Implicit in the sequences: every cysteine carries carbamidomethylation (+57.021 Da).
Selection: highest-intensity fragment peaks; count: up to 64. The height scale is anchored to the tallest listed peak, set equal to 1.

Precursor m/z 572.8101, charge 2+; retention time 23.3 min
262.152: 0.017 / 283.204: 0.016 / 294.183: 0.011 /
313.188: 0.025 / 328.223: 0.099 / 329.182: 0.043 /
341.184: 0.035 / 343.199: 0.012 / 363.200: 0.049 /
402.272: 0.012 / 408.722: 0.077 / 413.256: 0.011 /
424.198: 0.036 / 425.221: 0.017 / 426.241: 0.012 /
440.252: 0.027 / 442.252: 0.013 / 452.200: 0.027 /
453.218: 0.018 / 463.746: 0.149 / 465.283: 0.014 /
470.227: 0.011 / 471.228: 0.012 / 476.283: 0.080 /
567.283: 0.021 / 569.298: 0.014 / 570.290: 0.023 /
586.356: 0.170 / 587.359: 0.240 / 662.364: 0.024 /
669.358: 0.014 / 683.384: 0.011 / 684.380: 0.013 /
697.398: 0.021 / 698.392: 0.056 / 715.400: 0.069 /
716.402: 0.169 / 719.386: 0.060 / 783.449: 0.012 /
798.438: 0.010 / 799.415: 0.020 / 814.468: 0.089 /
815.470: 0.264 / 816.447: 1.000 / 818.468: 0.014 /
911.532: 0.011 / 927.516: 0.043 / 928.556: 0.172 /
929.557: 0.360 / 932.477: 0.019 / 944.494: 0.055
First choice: SLQPGWITSR
Confidence: firm, 99%
Modified residues: none
Elemental formula: C51H81N15O15
Explained intensity: 42%
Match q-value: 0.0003
From protein: Large ribosomal subunit protein uL16 (rplP, Q1D768)
Species: Myxococcus xanthus
Neutral mass: 1143.606 Da
Specificity: one end was not made by the enzyme
Order taken from the database: S1-L2, S9-R10
Annotation: 816.447 y7+, 463.746 y8-H2O++, 476.283 y4+, 408.722 y7++, 719.386 y6+, 944.494 y8+, 363.200 y3+, 329.182 b3+, 662.364 y5+, 799.415 y7-NH3+, 262.152 y2+, 426.241 b4+, 798.438 y7-H2O+

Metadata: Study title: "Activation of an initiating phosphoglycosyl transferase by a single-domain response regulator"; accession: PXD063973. The origin of the sample is Myxococcus xanthus DK 1622. Sample conditions: strain: DK1622 background; material: cells. Digestion: trypsin. Mass spectrometer Orbitrap Exploris 480, fragmentation HCD.